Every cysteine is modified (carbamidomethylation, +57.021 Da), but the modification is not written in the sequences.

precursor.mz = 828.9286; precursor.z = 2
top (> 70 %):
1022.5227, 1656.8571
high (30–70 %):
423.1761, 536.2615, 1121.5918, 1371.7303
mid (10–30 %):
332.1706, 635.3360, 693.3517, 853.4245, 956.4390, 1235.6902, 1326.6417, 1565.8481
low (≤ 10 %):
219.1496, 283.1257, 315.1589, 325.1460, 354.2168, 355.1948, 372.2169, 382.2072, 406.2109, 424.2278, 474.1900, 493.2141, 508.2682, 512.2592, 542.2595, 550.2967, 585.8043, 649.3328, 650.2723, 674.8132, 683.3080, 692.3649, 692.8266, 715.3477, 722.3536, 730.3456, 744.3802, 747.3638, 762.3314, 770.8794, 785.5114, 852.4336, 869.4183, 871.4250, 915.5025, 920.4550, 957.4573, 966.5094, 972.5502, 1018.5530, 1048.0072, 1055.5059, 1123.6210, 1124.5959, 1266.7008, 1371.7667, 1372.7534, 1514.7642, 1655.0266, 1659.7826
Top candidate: [Delta:H(2)C(2)]-VCHLVGINVTDFTR (85%)
Monoisotopic mass: 1655.8454 Da; Error: -1.6 ppm; Intensity explained: 57%; Cleavages seen: 7 of 13; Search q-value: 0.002; Source protein: Myosin-11 (Myh11, O08638); Location: 381-394; Measured neutral mass: 1655.843 Da
Fragment assignments: 406.2109 [y3-NH3], 423.1761 [b3], 508.2682 [a4], 536.2615 [b4], 635.3360 [b5], 692.3649 [b6], 852.4336 [y7], 1018.5530 [b9], 1022.5227 [y9], 1121.5918 [y10], 1371.7303 [y12], 1514.7642 [y13-NH3], 1656.8571 [precursor]

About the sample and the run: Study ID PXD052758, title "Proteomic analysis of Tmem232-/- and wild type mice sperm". The sample derives from Mus musculus. Sample details: material: sperm from caudal epididymis; time: 8 weeks old; multiplexed genotypes: Tmem232 knockout and wild type. Protein cleavage by trypsin. Instrument | timsTOF Pro. The software merged each recognised isotope cluster into one peak at charge 1.